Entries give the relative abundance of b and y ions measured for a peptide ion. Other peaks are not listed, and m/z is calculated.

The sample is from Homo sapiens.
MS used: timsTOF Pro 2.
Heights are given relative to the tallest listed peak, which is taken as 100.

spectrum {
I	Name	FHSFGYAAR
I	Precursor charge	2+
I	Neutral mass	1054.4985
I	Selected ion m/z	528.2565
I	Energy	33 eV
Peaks
285.135 36 = b2, 317.193 26 = y3, 372.167 36 = b3, 480.257 31 = y4, 519.235 100 = b4, 537.278 41 = y5, 684.346 44 = y6, 771.378 89 = y7
881.394 19 = b8, 908.437 14 = y8
}

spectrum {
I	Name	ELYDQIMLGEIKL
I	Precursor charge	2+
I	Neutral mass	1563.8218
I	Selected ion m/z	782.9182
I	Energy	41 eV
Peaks
521.224 24 = b4, 559.345 65 = y5, 672.429 66 = y6, 762.367 12 = b6, 803.470 100 = y7, 893.407 64 = b7, 916.554 89 = y8, 1159.639 42 = y10
}

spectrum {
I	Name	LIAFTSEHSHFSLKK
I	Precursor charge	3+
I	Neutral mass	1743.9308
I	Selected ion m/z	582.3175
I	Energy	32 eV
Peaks
298.213 56 = b3, 475.324 45 = y4, 600.312 37 = y10++, 622.392 49 = y5, 650.836 37 = y11++, 724.370 100 = y12++, 759.451 44 = y6, 759.889 55 = y13++
816.431 45 = y14++, 846.483 25 = y7, 983.542 56 = y8, 986.494 6 = b9, 1112.585 60 = y9, 1199.617 32 = y10, 1300.664 20 = y11
}

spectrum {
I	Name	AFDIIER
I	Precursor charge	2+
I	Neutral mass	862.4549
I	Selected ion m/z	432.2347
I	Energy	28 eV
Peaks
304.162 14 = y2, 334.140 12 = b3, 417.246 26 = y3, 530.330 42 = y4, 645.357 100 = y5, 792.425 24 = y6
}

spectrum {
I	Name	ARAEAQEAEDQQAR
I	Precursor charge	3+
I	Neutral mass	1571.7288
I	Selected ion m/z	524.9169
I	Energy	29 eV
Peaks
246.156 22 = y2, 374.215 43 = y3, 378.685 35 = b7++, 428.225 56 = b4, 499.262 36 = b5, 502.273 18 = y4, 536.239 26 = b10++, 600.268 18 = b11++
617.300 100 = y5, 627.321 48 = b6, 699.816 21 = b13++, 746.343 45 = y6, 751.353 15 = y13++, 756.363 89 = b7, 817.380 37 = y7, 827.401 16 = b8
946.422 27 = y8, 956.443 20 = b9
}

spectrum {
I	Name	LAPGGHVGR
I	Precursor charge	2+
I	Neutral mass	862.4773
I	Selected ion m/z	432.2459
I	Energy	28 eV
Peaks
232.140 37 = y2, 331.209 29 = y3, 468.268 14 = y4, 525.289 44 = y5, 582.311 100 = y6, 679.363 26 = y7, 750.401 21 = y8
}

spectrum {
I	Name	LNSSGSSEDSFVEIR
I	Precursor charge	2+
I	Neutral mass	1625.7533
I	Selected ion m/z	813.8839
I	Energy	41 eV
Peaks
228.134 80 = b2, 417.246 80 = y3, 516.314 87 = y4, 546.252 81 = b6, 663.382 58 = y5, 750.414 39 = y6, 762.326 100 = b8, 865.441 75 = y7
877.353 44 = b9, 994.484 59 = y8, 1081.516 72 = y9, 1168.548 96 = y10, 1225.570 59 = y11, 1312.602 79 = y12, 1399.634 33 = y13
}

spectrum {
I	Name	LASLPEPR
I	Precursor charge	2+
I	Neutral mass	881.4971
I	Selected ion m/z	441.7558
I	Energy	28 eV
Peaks
272.160 20 = b3, 272.172 100 = y2, 385.245 8 = b4, 401.214 35 = y3, 498.267 68 = y4, 611.340 12 = b6, 611.351 21 = y5, 698.383 54 = y6
769.420 28 = y7
}

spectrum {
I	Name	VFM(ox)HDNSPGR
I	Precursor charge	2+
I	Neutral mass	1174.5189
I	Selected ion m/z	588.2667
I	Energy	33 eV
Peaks
329.193 75 = y3, 416.225 65 = y4, 530.268 71 = y5, 645.295 100 = y6, 782.354 77 = y7, 847.340 53 = b7, 929.389 59 = y8
}

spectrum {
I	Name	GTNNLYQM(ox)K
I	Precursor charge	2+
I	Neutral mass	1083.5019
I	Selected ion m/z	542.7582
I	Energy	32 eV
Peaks
294.148 75 = y2, 387.162 19 = b4, 422.207 74 = y3, 500.246 71 = b5, 585.270 70 = y4, 663.310 100 = b6, 698.354 70 = y5, 812.397 55 = y6
926.440 66 = y7
}